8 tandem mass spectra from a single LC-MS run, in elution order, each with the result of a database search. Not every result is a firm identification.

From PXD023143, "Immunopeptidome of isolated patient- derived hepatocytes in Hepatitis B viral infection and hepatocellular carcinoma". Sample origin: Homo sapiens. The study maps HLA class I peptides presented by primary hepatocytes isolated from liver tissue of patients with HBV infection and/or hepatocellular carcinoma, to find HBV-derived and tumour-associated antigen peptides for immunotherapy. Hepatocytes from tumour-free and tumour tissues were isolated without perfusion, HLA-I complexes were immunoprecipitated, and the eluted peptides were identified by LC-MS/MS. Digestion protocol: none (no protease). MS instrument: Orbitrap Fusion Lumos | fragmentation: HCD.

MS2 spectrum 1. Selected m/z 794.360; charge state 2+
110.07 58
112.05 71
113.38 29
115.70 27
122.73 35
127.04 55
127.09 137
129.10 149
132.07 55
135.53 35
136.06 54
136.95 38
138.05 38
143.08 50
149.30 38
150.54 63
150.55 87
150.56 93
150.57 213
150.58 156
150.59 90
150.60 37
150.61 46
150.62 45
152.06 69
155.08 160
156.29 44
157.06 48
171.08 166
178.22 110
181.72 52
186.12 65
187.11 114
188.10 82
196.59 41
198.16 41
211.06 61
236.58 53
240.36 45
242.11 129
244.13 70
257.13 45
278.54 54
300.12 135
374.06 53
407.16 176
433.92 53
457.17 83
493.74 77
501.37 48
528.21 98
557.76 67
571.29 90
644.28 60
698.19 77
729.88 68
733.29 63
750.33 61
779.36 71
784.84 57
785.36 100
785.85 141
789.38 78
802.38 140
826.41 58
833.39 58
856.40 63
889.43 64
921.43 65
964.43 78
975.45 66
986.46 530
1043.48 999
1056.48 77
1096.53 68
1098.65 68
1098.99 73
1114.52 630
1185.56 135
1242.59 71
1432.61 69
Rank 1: unknown

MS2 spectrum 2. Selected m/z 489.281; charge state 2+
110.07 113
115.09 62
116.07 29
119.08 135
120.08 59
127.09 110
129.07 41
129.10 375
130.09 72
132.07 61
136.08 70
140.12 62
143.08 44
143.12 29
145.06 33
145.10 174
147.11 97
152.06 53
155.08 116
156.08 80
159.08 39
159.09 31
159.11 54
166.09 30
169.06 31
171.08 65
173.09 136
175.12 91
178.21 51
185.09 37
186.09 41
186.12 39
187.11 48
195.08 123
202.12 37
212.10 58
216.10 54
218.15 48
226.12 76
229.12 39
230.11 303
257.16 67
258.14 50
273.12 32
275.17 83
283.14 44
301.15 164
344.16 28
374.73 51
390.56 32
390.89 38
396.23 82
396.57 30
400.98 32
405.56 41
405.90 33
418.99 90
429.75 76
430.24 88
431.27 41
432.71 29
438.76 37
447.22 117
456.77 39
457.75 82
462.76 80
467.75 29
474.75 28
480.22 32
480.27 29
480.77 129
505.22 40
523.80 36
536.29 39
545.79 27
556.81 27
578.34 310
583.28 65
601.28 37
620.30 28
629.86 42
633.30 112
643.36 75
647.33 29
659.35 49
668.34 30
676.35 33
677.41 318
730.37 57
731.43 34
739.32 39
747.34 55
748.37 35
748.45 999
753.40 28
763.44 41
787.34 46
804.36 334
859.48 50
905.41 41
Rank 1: TQAVFQKR
Estimated confidence: 0.95
Modified residues: none; Monoisotopic mass: 976.5454 Da; Intensity explained: 35%; Residues whose order the peaks leave open: Q6-K7
What each peak is:
120.08 imm. F
175.12 y1
202.12 a2
212.10 b2-H2O
230.11 b2
283.14 b3-H2O
301.15 b3
374.73 y6++
430.24 y7-NH3++
431.27 y3
438.76 y7++
480.27 precursor-H2O++
480.77 precursor-NH3++
578.34 y4
677.41 y5
731.43 y6-NH3
748.45 y6
859.48 y7-NH3

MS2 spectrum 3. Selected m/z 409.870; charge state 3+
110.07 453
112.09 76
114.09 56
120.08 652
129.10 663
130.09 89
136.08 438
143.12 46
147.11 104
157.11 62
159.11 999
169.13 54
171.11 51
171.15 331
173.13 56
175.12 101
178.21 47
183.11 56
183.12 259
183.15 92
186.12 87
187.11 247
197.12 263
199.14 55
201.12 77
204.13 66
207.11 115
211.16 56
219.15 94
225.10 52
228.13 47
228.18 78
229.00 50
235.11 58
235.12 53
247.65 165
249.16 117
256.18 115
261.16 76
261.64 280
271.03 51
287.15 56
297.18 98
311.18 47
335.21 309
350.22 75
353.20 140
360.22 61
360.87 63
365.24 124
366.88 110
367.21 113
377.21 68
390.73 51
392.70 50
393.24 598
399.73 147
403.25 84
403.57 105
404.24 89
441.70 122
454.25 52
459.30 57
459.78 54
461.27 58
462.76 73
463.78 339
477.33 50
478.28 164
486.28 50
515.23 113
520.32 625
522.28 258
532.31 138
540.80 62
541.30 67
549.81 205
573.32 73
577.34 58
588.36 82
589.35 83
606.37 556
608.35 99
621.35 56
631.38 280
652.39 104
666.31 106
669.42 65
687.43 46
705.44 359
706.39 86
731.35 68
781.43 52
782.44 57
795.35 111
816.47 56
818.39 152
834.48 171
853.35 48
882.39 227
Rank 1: VVFSEDEM[+15.9949]KK
Estimated confidence: 0.90
Modified residues: oxidation on M8; Monoisotopic mass: 1226.5853 Da; Intensity explained: 20%; Residues whose order the peaks leave open: D6-K9
What each peak is:
120.08 imm. F
129.10 y1-H2O
130.09 y1-NH3
147.11 y1
171.15 a2
199.14 b2
404.24 y3-H2O
441.70 y7++
515.23 y8++
666.31 y5
731.35 y6-CH4SO
795.35 y6
818.39 y7-CH4SO
882.39 y7

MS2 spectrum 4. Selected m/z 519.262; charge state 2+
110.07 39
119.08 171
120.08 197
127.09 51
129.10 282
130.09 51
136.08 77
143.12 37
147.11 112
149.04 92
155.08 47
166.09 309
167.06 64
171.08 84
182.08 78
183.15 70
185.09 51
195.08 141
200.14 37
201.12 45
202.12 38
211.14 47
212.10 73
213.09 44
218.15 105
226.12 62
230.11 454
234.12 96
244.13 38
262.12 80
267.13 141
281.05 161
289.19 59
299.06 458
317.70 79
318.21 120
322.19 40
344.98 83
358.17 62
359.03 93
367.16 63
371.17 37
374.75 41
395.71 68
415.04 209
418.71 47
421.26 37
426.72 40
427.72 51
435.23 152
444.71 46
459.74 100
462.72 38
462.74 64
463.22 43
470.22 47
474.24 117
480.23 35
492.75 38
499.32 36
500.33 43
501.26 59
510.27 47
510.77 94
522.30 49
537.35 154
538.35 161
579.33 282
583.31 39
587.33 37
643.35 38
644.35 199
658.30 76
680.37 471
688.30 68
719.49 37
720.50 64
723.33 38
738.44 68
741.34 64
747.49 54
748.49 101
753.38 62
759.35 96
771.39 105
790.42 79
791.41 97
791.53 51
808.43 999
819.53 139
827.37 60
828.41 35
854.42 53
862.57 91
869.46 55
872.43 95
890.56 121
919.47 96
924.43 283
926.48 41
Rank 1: IPKEDSTTF
Estimated confidence: 0.80
What each peak is:
120.08 imm. F
166.09 y1
183.15 a2
211.14 b2
267.13 y2
427.72 b8-H2O++
462.72 y8++
463.22 y8++ 13C
583.31 b5
753.38 b7-H2O
771.39 b7
827.37 y7
854.42 b8-H2O
872.43 b8
924.43 y8
Probably co-isolated: RIAPVPIAAK (2+), giving y1 147.11, y2 218.15, y3 289.19, y5 499.32, b5 537.35, b7 747.49

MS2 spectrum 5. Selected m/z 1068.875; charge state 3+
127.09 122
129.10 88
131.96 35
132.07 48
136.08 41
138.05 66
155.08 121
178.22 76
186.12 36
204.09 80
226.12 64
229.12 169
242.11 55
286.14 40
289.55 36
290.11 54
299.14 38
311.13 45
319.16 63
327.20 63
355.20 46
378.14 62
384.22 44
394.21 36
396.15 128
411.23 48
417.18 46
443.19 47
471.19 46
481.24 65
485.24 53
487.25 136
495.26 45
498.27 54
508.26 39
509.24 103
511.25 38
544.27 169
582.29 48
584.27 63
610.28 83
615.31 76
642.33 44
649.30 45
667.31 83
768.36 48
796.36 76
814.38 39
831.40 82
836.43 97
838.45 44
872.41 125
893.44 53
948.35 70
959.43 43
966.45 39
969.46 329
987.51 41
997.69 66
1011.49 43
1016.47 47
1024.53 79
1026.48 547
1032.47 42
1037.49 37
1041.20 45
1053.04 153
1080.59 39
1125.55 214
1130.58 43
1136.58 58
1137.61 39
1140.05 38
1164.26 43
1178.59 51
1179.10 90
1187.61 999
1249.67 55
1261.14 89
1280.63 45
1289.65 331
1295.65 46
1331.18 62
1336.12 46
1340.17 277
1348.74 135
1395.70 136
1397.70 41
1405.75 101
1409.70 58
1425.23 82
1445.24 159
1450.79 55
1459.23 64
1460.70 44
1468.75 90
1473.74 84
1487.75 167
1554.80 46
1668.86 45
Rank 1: no reliable match

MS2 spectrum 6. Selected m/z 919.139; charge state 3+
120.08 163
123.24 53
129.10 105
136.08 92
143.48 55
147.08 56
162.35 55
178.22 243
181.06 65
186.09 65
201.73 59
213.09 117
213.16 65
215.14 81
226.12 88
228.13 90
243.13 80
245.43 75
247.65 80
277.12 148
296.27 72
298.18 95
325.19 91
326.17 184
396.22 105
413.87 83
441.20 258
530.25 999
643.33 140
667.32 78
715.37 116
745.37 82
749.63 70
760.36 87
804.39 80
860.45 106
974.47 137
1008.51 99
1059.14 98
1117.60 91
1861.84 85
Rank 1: no peptide assigned

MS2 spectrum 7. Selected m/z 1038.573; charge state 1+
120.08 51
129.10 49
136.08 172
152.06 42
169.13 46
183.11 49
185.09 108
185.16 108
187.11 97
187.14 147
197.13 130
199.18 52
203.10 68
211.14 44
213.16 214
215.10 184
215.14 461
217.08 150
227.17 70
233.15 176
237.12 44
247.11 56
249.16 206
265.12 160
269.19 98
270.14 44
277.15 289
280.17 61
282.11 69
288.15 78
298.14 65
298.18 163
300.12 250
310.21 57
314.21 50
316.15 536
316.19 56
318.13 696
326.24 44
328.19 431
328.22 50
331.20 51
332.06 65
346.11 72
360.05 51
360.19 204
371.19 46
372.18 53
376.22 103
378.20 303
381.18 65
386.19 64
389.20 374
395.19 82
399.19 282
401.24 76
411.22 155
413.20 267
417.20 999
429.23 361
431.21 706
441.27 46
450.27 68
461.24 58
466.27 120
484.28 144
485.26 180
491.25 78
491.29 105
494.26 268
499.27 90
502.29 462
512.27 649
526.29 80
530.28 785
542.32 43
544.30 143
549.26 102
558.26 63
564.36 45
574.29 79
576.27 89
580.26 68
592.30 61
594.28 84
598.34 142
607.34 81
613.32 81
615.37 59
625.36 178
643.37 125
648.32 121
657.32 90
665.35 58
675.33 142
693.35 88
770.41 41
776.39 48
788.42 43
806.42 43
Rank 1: ITTDVLYTI
Estimated confidence: 0.90
Modified residues: none; Monoisotopic mass: 1037.5645 Da; Intensity explained: 53%; Residues whose order the peaks leave open: I1-T2, T8-I9
What each peak is:
136.08 imm. Y
187.14 a2
215.14 b2
233.15 y2
298.14 internal TDV-H2O
300.12 internal TTD-H2O
316.15 internal TDV
316.19 b3
318.13 internal TTD
328.19 internal DVL
376.22 internal VLY
378.20 y3-H2O
413.20 b4-H2O
417.20 internal TTDV
429.23 internal TDVL
431.21 b4
491.25 internal DVLY
491.29 y4-H2O
502.29 a5
512.27 b5-H2O
530.28 b5
615.37 a6
625.36 b6-H2O
643.37 b6
788.42 b7-H2O
806.42 b7

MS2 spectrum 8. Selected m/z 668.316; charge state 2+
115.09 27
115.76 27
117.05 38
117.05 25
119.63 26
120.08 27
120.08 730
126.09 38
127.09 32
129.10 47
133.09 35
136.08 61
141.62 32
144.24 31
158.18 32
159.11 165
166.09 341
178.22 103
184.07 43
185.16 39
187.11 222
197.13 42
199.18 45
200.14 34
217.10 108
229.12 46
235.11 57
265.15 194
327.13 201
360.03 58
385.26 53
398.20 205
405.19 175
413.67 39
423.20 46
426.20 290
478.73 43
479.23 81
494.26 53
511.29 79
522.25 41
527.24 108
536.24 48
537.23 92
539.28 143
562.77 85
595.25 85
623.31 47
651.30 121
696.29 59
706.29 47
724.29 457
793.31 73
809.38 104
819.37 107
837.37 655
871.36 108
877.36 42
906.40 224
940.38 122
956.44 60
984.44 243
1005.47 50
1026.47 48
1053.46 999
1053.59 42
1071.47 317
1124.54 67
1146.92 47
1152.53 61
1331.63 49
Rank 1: IGDHGDELFSVF
Estimated confidence: 0.98
Modified residues: none; Monoisotopic mass: 1334.6143 Da; Intensity explained: 62%; Residues whose order the peaks leave open: I1-H4, G5-D6
What each peak is:
120.08 imm. F
159.11 internal SV-CO
166.09 y1
187.11 internal SV
217.10 internal FS-H2O
235.11 internal FS
265.15 y2
405.19 b4-H2O
423.20 b4
527.24 b10-H2O++
536.24 b10++
595.25 b6
696.29 a7
706.29 b7-H2O
724.29 b7
809.38 a8
819.37 b8-H2O
837.37 b8
956.44 a9
984.44 b9
1053.46 b10-H2O
1071.47 b10
1152.53 b11-H2O